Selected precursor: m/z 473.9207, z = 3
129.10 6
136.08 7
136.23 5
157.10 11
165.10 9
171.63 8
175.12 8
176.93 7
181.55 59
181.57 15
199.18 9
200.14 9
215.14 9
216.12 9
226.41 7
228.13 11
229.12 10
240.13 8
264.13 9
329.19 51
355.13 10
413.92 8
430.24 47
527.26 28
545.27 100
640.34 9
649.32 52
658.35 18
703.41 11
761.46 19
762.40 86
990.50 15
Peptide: KEVYELLDTPGR
P(correct): 0.99
Mods: none
Elemental formula: C63H102N16O21
Calculated monoisotopic mass: 1418.7405 Da
Matched intensity: 66%
Bonds covered: 6 of 11
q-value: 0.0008
Neutral mass: 1418.740 Da
Peptide ends: one end was not made by the enzyme
Fragment ions:
136.08 → imm Y
165.10 → y3^2
175.12 → y1
229.12 → int. EV
240.13 → b2-18
264.13 → y5-18^2
329.19 → y3
430.24 → y4
527.26 → y5-18
545.27 → y5
640.34 → y6-18
649.32 → b5
658.35 → y6
762.40 → b6

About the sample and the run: Sample: Mus musculus. The sample: strain: immortalized bone-marrow-derived macrophages (iBMDM); material: cells; genotype: AOAH knockout; treatment: Pam3CSK4 priming then transfected Kdo2-lipid A (double stimulation); time: 6 h priming then 24 h transfection. The proteins were cleaved with trypsin. Spectra were acquired by HCD fragmentation; the instrument was LTQ Orbitrap Elite.